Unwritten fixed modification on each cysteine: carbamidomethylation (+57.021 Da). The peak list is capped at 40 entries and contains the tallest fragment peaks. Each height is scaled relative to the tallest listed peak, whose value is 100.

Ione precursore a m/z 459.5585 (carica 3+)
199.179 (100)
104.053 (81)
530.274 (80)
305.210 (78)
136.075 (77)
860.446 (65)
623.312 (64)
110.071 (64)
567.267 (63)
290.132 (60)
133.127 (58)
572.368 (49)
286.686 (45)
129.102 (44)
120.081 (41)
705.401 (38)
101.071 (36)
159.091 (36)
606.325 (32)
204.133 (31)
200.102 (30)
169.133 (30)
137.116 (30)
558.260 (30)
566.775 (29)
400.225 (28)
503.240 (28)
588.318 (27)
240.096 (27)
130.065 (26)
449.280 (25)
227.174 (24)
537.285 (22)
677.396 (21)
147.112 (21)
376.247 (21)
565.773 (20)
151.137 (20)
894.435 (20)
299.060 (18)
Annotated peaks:
147.11: y1
204.13: y2
860.45: y8
530.27: y10(2+)
623.31: y11(2+)
129.10: y1-18
290.13: a2
101.07: imm. Q
104.05: imm. M
159.09: imm. W
Best hit: MWAQAEKEAQGK
Conf.: 90%
Modifications: none | Molecular formula: C59H93N17O19S | Intensity explained: 32% | Protein: Protein phosphatase 1 regulatory subunit 16A (PPP1R16A, Q96I34) | Position in protein: 36-47 | Precursor neutral mass: 1375.654 Da | Order not shown by the fragments: A3-Q4, A5-Q10

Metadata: Species: Homo sapiens. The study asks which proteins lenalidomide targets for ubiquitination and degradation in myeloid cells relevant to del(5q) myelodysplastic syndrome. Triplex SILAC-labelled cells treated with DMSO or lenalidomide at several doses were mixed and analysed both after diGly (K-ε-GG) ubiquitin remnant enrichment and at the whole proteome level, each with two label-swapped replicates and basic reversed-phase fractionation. Sample details: extract: whole proteome; method: triplex SILAC (light/medium/heavy), basic reversed-phase fractionation, Q Exactive; silac mix: light lenalidomide 1 uM, medium lenalidomide 10 uM, heavy DMSO; fraction: 18. Cleaved with trypsin. Precursors were fragmented using HCD.